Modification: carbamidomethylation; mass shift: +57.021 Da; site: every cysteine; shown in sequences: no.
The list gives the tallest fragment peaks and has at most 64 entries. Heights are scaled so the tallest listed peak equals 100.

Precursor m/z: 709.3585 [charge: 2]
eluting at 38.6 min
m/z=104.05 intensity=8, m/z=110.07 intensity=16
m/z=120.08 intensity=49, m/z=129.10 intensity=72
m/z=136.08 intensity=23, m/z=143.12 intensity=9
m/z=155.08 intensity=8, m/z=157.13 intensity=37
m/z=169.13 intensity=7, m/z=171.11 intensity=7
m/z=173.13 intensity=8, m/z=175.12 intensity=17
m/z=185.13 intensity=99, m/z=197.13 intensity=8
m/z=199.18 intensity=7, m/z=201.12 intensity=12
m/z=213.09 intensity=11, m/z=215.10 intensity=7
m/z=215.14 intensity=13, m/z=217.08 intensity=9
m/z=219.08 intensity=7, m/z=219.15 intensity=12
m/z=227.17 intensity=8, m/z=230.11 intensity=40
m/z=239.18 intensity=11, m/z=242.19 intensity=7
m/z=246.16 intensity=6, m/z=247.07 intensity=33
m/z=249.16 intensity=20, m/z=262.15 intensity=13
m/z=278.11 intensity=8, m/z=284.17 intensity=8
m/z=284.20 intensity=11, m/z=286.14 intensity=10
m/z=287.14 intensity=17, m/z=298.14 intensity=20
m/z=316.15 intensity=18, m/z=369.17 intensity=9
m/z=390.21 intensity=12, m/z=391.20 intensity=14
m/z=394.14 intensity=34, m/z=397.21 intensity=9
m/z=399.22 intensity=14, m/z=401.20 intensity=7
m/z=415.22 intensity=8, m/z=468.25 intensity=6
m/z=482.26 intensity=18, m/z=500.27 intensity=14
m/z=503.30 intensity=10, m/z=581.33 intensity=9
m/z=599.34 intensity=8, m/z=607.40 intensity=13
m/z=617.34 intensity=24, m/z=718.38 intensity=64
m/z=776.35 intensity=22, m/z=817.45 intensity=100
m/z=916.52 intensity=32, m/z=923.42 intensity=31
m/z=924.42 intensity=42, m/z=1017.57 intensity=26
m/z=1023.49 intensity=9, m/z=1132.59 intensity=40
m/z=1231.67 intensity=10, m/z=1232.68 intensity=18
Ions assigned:
mz,ion
120.08,immonium F
230.11,y2
287.14,y3
213.09,y2-NH3
242.19,b2
Proposed peptides: {"KIWAFGPETTGPN": 0.25, "something else": 0.75}
Neutral mass: 1416.702 Da

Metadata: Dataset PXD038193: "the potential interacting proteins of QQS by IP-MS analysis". Material from Arabidopsis thaliana was analysed. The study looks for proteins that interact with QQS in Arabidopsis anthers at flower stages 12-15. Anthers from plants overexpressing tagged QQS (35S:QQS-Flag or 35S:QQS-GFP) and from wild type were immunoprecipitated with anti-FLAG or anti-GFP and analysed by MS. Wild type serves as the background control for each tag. The sample: material: anthers; time: flower stage 12-15; genotype: QQS overexpression (35S:QQS-GFP); extract: anti-GFP immunoprecipitation. Proteolysis was carried out with trypsin. Recorded with HCD fragmentation (instrument: LTQ).